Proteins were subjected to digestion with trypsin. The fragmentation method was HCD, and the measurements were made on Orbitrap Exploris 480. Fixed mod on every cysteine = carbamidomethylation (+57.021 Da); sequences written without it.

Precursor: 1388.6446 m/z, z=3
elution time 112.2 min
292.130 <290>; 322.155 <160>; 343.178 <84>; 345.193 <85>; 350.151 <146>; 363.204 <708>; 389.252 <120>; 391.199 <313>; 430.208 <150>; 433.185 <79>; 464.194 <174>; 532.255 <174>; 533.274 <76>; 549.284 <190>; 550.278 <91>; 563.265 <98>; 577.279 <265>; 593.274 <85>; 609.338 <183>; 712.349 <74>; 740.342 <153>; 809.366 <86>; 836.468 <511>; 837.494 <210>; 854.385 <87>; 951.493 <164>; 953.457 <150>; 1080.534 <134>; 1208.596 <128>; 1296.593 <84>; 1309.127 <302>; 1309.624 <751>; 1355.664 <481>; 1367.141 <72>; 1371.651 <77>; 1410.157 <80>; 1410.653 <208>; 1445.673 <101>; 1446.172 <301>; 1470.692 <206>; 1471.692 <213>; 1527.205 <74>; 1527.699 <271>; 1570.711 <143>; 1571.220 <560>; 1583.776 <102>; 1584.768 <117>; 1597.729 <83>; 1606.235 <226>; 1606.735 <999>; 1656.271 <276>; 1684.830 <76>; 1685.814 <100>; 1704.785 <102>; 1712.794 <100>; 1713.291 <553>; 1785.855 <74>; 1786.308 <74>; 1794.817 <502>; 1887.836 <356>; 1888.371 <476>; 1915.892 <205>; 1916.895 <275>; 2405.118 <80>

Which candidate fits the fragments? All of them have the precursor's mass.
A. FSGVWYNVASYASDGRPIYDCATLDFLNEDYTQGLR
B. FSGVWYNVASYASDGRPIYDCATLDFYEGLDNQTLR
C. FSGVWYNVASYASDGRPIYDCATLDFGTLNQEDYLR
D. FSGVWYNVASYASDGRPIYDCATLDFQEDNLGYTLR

Candidate D.

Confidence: 99%
Annotation:
ion	m/z
y22++ M+1	1309.624
a4	363.204
y7	836.468
y11	1355.664
b4	391.199
y22++	1309.127
y25++ M+1	1446.172
b3	292.130
y16 M+1	1916.895
b5	577.279
y28++	1606.235
y12 M+1	1471.692
y24++ M+1	1410.653
y12	1470.692
y16	1915.892
a5	549.284
y5	609.338
y9-NH3++	532.255
int(WYN)	464.194
y8	951.493
b6	740.342
b8	953.457
int(SGVW)	430.208
y27++	1570.711
y9	1080.534
y10	1208.596
y3	389.252
y13 M+1	1584.768
y13	1583.776
y25++	1445.673
y30++	1712.794
int(VWYN)	563.265
b7	854.385
int(GVW)	343.178
y28-NH3++	1597.729
y24++	1410.157
y14	1684.830
y26++	1527.205
a6	712.349